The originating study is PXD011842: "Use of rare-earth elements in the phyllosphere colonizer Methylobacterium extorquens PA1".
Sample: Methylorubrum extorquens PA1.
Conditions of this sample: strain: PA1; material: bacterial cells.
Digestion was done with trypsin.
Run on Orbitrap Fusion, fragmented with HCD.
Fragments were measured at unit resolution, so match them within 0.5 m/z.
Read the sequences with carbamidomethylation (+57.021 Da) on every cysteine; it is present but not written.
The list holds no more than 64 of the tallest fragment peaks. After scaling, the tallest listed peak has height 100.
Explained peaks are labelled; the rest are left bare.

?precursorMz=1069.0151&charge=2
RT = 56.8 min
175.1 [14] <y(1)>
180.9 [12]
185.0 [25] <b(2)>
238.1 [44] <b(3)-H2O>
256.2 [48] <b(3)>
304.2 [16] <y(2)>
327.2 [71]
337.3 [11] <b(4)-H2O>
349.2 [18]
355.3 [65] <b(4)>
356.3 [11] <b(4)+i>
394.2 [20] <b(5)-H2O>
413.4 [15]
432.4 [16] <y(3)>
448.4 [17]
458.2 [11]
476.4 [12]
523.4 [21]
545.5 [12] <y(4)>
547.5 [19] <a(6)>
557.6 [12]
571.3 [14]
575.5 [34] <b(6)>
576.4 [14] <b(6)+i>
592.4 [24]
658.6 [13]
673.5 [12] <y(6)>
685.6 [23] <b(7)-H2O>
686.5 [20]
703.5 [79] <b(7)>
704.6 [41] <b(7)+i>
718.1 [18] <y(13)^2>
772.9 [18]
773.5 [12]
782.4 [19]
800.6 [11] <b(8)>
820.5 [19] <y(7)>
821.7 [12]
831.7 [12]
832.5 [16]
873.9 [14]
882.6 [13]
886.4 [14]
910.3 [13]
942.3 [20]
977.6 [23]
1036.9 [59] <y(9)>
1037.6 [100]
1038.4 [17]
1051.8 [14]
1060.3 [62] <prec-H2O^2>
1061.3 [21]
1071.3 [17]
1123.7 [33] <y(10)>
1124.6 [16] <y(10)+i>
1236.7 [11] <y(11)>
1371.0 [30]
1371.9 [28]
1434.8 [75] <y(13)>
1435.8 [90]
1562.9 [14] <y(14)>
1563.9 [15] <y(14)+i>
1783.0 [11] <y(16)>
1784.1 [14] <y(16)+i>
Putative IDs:
1. PSAVGYQPTLSTDM(ox)GALQER 99%
Chemical formula: C90H145N25O33S | Monoisotopic mass: 2136.0157 Da | Precursor mass error: -0.0 ppm | Protein: ATP synthase subunit beta (atpD, A0A1S1P256) | Protein positions: 285-304 | Organism: Methylorubrum extorquens | Precursor neutral mass: 2136.016 Da | Specificity: one end was not made by the enzyme | Order not fixed by the main ion series: P1-S2, G5-Y6, T12-D13, G15-A16